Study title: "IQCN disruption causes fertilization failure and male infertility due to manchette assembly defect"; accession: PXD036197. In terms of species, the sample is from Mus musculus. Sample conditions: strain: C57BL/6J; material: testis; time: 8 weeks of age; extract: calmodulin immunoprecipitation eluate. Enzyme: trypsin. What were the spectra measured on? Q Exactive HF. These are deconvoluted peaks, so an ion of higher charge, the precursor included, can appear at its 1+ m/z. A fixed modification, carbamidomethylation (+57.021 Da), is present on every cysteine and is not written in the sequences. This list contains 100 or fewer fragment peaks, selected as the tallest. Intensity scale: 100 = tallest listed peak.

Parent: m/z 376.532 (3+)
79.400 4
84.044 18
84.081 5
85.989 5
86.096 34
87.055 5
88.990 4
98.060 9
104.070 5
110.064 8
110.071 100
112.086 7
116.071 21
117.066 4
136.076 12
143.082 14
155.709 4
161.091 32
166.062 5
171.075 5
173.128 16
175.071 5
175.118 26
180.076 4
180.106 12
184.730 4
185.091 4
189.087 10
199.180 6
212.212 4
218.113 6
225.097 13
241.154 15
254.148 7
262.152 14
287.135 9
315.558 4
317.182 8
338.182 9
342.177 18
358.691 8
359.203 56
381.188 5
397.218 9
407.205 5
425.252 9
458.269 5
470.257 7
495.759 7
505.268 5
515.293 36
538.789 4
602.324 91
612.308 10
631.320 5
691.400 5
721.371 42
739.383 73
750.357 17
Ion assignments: 175.118 = y1 | 262.152 = y2 | 359.203 = y3 | 180.106 = y3++ | 458.269 = y4 | 515.293 = y5 | 602.324 = y6 | 739.383 = y7 | 470.257 = y9++ | 189.087 = b2 | 342.177 = y3-NH3 | 721.371 = y7-H2O | 171.075 = b2-H2O | 161.091 = a2 | 175.071 = internal SS | 185.091 = internal PS | 225.097 = internal HS | 254.148 = internal GVP | 338.182 = internal SLH | 381.188 = internal HSGV | 86.096 = immonium L/I | 110.071 = immonium H | 112.086 = immonium R-NH3
Leading candidate: TSSLHSGVPSR - confident, 99%
Chemical formula: C46H78N16O17 | Bond coverage: 8 of 10 | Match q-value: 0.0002 | Cleavage: one end was not made by the enzyme | Residues the ladder does not order: T1-S2, S3-L4